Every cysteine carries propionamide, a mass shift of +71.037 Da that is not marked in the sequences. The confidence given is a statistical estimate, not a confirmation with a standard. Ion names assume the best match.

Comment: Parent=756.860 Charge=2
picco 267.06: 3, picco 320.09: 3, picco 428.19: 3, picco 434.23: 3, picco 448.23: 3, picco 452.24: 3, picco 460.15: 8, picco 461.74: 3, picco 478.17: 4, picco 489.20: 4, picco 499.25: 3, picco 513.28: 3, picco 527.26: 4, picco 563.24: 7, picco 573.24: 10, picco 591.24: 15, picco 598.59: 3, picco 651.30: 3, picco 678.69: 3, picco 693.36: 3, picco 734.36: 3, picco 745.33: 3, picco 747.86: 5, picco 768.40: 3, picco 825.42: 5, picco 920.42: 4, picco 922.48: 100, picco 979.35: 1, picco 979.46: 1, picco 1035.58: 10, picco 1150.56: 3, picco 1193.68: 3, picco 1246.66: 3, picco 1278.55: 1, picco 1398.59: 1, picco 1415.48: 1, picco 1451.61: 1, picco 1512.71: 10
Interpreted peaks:
ion	m/z
y5	513.28
y8	768.40
y9	825.42
y10	922.48
y10(2+)	461.74
b3	320.09
b5	478.17
b6	591.24
b8	745.33
b5-H2O	460.15
b6-H2O	573.24
p-H2O(2+)	747.86
Possible identities: {"DGM[Oxidation]TGLPGPTGPSGPR": 0.90}
Elemental formula: C62H101N19O23S; Theoretical neutral mass: 1511.7038 Da; Share of listed intensity explained: 66%; Protein match: Collagen alpha-1(I) chain (col1a1a, A0A8C4NXC0); Organism: Dicentrarchus labrax; Observed mass: 1511.705 Da

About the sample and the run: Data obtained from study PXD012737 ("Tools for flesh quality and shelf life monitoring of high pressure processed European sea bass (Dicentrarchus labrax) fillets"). Sample from Dicentrarchus labrax. The sample: run type: pooled QC. The digestion used trypsin. Source instrument: TripleTOF 5600.